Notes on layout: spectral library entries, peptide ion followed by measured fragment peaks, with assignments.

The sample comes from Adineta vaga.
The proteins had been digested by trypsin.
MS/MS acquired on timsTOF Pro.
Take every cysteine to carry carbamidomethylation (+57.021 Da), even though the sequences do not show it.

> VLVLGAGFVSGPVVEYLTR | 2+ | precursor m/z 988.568
270.182	120	VLG internal
312.230	192	b3
387.097	113	?
402.200	190	?
425.312	250	b4
428.230	127	?
440.290	199	?
443.159	160	?
446.244	122	?
454.302	170	?
460.187	369	?
482.337	156	b5
517.313	218	?
525.379	226	a6
545.312	214	?
548.271	132	?
549.269	146	?
550.228	178	?
552.311	251	y4
553.372	463	b6
556.240	115	?
559.267	128	?
573.271	204	?
610.392	387	b7
621.268	387	?
627.283	305	?
630.296	123	?
644.305	279	?
645.381	147	?
658.389	156	?
681.357	349	y5
729.468	324	a8
743.324	365	?
743.376	228	?
746.342	114	?
757.462	717	b8
773.339	353	?
776.411	171	y15++
780.425	254	y6
807.368	616	?
832.961	271	y16++
833.457	400	y16++ iso1
856.533	664	b9
882.490	146	y17++
882.982	203	?
928.459	121	?
938.409	294	?
943.558	235	b10
959.426	152	?
976.546	483	y8
979.461	290	?
980.063	129	?
980.481	137	?
980.970	808	?
1033.570	621	y9
1046.457	128	?
1047.454	133	?
1051.492	247	?
1120.598	999	y10
1122.512	139	?
1219.670	384	y11
1236.572	190	?
1335.639	159	?
1423.758	252	y13
Confidence in the match: confident, 99%

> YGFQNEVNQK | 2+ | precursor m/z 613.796
221.099	44	?
242.123	50	?
257.161	81	y2-H2O
258.143	42	y2-NH3
276.133	47	FQ internal
311.105	39	?
343.165	67	NEV internal
355.163	51	?
368.159	132	b3
372.151	54	QNE internal
372.189	66	y3-NH3
385.188	144	?
389.216	276	y3
421.719	53	?
431.702	44	?
447.197	48	GFQN internal
453.250	41	?
454.193	49	?
468.232	64	?
488.284	509	y4
496.221	142	b4
498.223	53	?
501.159	55	?
503.755	164	y8++
504.249	45	?
559.214	45	?
565.255	99	?
568.239	71	?
574.262	82	?
585.263	64	?
593.237	141	b5-NH3
599.318	62	y5-H2O
604.789	44	parent-H2O++
605.279	168	parent-NH3++
605.790	63	?
611.246	49	?
617.324	289	y5
630.286	65	?
675.310	63	?
696.295	58	?
700.354	64	?
714.339	101	y6-NH3
714.363	44	?
715.332	77	?
716.351	40	?
721.288	47	b6-H2O
722.285	203	b6-NH3
731.370	999	y6
739.301	75	b6
772.328	52	?
793.346	50	?
824.392	51	?
825.371	85	?
838.379	40	b7
841.418	97	y7-H2O
842.405	519	y7-NH3
853.380	40	?
859.430	637	y7
870.398	84	?
872.402	49	?
1006.495	232	y8
1046.495	81	y9-NH3
1048.513	40	?
1063.520	501	y9
Confidence in the match: confident, 99%

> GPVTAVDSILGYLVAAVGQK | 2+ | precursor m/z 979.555
280.174	105	?
302.114	114	?
325.183	122	?
325.223	100	?
332.197	334	y3
335.182	94	?
353.225	163	?
355.189	171	?
363.205	120	?
364.169	130	?
380.231	181	?
398.246	165	?
408.273	100	?
426.234	272	b5
440.285	112	?
443.263	127	?
448.232	142	?
456.218	116	?
457.285	191	?
502.299	350	y5
507.298	146	b6-H2O
525.305	546	b6
548.281	97	?
555.322	121	?
573.338	100	y6
574.337	206	?
583.325	95	?
584.315	99	?
586.351	109	?
640.331	160	b7
642.372	143	?
665.265	96	?
672.399	319	y7
688.396	93	?
709.348	188	b8-H2O
714.448	102	?
741.444	160	?
748.302	114	?
753.418	100	?
765.331	96	?
785.490	262	y8
794.444	94	?
807.464	176	?
822.441	316	b9-H2O
836.455	101	?
840.450	171	b9
855.522	101	?
918.494	122	?
933.485	220	?
935.513	284	b10-H2O
948.551	173	y9
954.538	290	?
971.050	126	parent-NH3++
1005.574	999	y10
1011.562	143	?
1103.584	106	?
1104.582	169	?
1105.603	100	?
1118.660	595	y11
1231.745	124	y12
1231.761	96	?
1318.774	147	y13
1433.783	157	?
1501.835	93	?
Confidence in the match: confident, 99%